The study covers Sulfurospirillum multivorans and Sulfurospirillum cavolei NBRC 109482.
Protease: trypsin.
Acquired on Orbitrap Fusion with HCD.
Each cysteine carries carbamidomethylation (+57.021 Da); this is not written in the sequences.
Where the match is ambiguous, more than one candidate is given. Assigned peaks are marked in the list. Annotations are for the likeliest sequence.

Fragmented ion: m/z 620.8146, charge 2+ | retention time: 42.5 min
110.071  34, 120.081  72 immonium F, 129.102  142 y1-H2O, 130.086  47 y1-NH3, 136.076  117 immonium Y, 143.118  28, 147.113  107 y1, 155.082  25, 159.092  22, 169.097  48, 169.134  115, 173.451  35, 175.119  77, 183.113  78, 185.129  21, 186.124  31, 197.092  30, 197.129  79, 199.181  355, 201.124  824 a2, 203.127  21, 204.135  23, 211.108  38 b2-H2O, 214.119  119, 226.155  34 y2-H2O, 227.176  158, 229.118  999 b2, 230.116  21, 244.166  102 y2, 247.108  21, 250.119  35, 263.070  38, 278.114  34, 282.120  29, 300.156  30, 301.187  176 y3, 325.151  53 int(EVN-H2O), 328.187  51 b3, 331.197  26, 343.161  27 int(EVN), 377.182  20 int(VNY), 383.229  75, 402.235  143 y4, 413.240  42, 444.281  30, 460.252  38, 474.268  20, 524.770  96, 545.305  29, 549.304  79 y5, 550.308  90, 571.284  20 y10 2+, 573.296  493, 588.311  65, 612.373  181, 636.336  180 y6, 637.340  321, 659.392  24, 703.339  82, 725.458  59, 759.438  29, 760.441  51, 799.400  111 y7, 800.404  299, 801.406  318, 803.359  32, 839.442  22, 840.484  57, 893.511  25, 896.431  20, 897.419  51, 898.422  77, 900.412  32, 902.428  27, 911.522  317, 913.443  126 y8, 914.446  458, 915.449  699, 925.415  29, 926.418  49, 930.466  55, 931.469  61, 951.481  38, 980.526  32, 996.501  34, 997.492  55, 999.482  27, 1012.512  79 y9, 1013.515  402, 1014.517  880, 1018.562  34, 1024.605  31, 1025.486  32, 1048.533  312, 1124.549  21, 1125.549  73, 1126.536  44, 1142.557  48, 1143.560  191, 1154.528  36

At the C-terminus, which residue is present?
Lysine (K)

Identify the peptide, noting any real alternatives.
* VEVNYSFTGPK - secure